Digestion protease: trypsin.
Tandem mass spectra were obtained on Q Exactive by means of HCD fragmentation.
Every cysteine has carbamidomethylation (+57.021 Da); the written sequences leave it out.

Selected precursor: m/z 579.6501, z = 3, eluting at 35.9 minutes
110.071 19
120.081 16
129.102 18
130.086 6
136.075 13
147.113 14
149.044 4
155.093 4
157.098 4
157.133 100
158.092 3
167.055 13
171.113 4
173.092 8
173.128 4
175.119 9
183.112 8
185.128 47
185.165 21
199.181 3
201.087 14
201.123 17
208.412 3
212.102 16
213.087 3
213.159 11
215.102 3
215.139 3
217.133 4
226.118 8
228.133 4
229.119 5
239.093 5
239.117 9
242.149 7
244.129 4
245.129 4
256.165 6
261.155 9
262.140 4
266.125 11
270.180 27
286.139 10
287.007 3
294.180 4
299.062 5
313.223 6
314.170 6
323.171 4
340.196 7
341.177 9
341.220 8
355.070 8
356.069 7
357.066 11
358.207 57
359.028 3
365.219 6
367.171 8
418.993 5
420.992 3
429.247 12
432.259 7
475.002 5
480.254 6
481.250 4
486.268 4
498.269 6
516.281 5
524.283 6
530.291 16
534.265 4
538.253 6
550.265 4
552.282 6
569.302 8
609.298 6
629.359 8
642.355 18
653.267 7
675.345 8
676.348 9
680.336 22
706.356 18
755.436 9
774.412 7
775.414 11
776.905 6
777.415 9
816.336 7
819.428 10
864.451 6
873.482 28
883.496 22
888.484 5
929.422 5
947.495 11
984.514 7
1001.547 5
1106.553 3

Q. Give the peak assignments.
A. y1 +K at 147.113, y2 +N at 261.155, y3 +P at 358.207, y4 +A at 429.247, y5 +T at 530.291, y6 +V at 629.359, y8 +PF at 873.482, y9 +Q at 1001.547, y14++ at 776.905, b2 +AL at 185.128, b3 +A at 256.165, b8 at 864.451, b9++ +P at 481.250, y1-H2O at 129.102, y1-NH3 at 130.086, y2-NH3 at 244.129, y3-H2O at 340.196, y3-NH3 at 341.177, y9-NH3 at 984.514, a2 at 157.133, LAE internal at 314.170, THQ internal at 367.171, LTHQ internal at 480.254, PFVTA internal at 516.281, immonium H at 110.071, immonium F at 120.081

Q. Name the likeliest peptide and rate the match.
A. ALAELTHQPFVTAPNK
Estimated probability: 99%

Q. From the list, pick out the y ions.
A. y1, y2, y3, y4, y5, y6, y8, y9 and y14.

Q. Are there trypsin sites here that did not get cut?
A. No, none.